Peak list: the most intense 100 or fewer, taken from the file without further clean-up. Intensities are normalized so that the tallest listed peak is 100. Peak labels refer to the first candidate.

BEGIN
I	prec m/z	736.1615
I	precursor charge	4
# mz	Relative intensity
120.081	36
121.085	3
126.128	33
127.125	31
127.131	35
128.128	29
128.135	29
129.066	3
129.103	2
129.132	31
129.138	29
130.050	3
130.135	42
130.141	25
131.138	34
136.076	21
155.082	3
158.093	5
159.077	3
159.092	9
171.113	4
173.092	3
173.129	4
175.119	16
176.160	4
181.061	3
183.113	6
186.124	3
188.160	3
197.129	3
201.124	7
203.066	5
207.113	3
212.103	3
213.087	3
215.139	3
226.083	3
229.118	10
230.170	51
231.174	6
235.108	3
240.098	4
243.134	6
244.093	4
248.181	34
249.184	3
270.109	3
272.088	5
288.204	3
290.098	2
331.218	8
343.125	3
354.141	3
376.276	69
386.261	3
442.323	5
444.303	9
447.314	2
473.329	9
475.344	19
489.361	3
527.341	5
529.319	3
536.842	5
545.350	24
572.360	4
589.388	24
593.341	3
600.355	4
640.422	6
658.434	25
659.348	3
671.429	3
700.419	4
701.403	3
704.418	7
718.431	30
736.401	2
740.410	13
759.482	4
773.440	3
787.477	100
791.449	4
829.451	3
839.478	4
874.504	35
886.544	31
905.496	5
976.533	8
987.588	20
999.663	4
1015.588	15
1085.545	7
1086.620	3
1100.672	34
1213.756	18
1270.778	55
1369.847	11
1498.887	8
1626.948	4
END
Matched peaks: 175.119 [y1 +R], 288.204 [y2 +I], 593.341 [y5 +ASF], 740.410 [y6 +F], 839.478 [y7 +V], 759.482 [b3 +(tmt)-DK(tmt)G], 874.504 [b4 +D], 987.588 [b5 +L], 1100.672 [b6 +L], 1213.756 [b7 +L], 1270.778 [b8 +G], 1369.847 [b9 +V], 1498.887 [b10 +E], 1626.948 [b11 +Q], 158.093 [y1-NH3], 120.081 [immonium F], 230.170 [cleaved tag], 126.128 [reporter ion], 127.125 [reporter ion], 127.131 [reporter ion], 128.128 [reporter ion], 128.135 [reporter ion], 129.132 [reporter ion], 129.138 [reporter ion], 130.135 [reporter ion], 130.141 [reporter ion], 131.138 [reporter ion], 121.085 [immonium F isotope], 231.174 [cleaved tag isotope]
ID: (tmt)-DK(tmt)GDLLLGVEQNVDM(ox)VFASFIR with an M+1 precursor
Chance of being right: 85%
Lower-ranked matches: none
Elemental formula: C126[13C]8H216N30[15N]2O39S; Theoretical neutral mass: 2939.5832 Da; Matched intensity: 50%; From protein: Pyruvate kinase (A0A289YCF0); Precursor neutral mass: 2940.617 Da (M+1 peak); Residues whose order the peaks leave open: D1-G3, N12-M15, A18-F20

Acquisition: Recorded for this sample: organism: Eulimnogammarus verrucosus; material: whole body; mixed conditions: heat shock (24.6 °C, 24 h), control 6 °C before and after exposition, pooled reference. The protease used was trypsin. The spectra were recorded on Q Exactive. Where isotope peaks gave a fragment's charge, it was converted to its singly charged m/z.